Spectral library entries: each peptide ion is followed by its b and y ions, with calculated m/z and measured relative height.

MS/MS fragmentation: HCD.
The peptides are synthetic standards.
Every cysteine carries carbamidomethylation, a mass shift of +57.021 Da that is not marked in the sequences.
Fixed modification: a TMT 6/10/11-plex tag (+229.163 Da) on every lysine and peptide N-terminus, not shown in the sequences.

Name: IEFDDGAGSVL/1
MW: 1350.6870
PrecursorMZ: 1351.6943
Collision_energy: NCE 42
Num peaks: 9
343.254 96 b1
472.297 100 b2
619.365 14 b3
734.392 35 b4
849.419 44 b5
906.441 19 b6
977.478 5 b7
1034.499 5 b8
1121.531 2 b9

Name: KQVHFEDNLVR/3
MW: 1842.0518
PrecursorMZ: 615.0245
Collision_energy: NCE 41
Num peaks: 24
175.119 100 y1
274.187 8 y2
294.218 20 b1(2+)
358.247 65 b2(2+)
387.271 7 y3
407.781 38 b3(2+)
476.311 67 b4(2+)
501.314 91 y4
515.259 5 y8(2+)
549.845 20 b5(2+)
564.793 10 y9(2+)
587.428 16 b1
614.366 37 b6(2+)
616.341 25 y5
671.880 57 b7(2+)
728.901 63 b8(2+)
745.384 26 y6
785.443 6 b9(2+)
814.555 13 b3
834.977 14 b10(2+)
892.452 58 y7
1029.511 39 y8
1128.580 15 y9
1256.638 11 y10

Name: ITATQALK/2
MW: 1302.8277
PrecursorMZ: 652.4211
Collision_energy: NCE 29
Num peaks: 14
343.254 91 b1
376.276 59 y1
444.302 29 b2
489.360 23 y2
515.339 36 b3
560.397 37 y3
616.387 24 b4
688.456 22 y4
744.445 26 b5
789.503 36 y5
815.482 24 b6
860.540 34 y6
928.567 33 b7
961.588 100 y7

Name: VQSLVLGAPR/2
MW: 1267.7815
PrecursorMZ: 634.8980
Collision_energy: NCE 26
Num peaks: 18
175.119 20 y1
272.172 24 y2
329.239 100 b1
343.209 8 y3
400.230 22 y4
457.297 36 b2
513.314 20 y5
544.329 14 b3
612.383 23 y6
657.413 29 b4
725.467 13 y7
756.482 41 b5
812.499 29 y8
869.566 26 b6
926.587 22 b7
940.557 76 y9
997.624 69 b8
1094.677 3 b9

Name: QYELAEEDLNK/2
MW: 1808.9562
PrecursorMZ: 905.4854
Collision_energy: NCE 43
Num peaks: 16
358.229 100 b1
376.276 29 y1
490.319 17 y2
521.292 28 b2
603.403 16 y3
650.335 53 b3
718.430 4 y4
763.419 17 b4
834.456 9 b5
847.472 3 y5
963.498 5 b6
976.515 2 y6
1047.552 3 y7
1092.541 2 b7
1160.636 1 y8
1207.568 5 b8

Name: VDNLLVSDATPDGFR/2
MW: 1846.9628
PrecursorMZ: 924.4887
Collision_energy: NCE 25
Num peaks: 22
175.119 8 y1
329.239 15 b1
379.209 100 y3
444.266 41 b2
558.308 8 b3
591.289 11 y5
671.393 13 b4
692.336 3 y6
763.373 47 y7
784.477 16 b5
878.400 3 y8
883.545 17 b6
965.432 11 y9
970.577 3 b7
1064.501 6 y10
1085.604 22 b8
1156.641 3 b9
1177.585 4 y11
1257.689 5 b10
1290.669 1 y12
1404.712 5 y13
1469.769 8 b12

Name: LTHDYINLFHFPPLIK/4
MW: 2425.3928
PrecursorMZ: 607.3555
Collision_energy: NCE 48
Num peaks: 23
291.184 18 b3(2+)
343.254 14 b1
348.698 100 b4(2+)
350.252 4 y4(2+)
376.276 37 y1
398.778 4 y5(2+)
430.229 45 b5(2+)
444.302 24 b2
486.771 9 b6(2+)
489.360 34 y2
543.793 22 b7(2+)
544.291 11 b11(3+)
581.361 8 b3
600.335 4 b8(2+)
602.444 19 y3
695.389 2 y15(3+)
696.388 35 b4
699.497 23 y4
796.549 9 y5
859.451 12 b5
972.535 4 b6
1086.578 7 b7
1199.662 2 b8

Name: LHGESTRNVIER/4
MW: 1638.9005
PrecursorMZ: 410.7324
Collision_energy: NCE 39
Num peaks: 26
175.119 56 y1
240.660 54 b2(2+)
269.171 11 b3(2+)
304.162 18 y2
333.692 9 b4(2+)
337.524 4 b7(3+)
343.254 100 b1
375.539 5 b8(3+)
377.208 5 b5(2+)
393.733 2 y6(2+)
417.246 24 y3
433.225 8 y11(3+)
444.257 5 y7(2+)
480.313 7 b2
487.773 41 y8(2+)
505.783 3 b7(2+)
516.314 10 y4
537.335 4 b3
552.294 13 y9(2+)
562.804 9 b8(2+)
580.805 67 y10(2+)
612.338 3 b9(2+)
630.357 15 y5
649.334 4 y11(2+)
666.377 3 b4
753.409 2 b5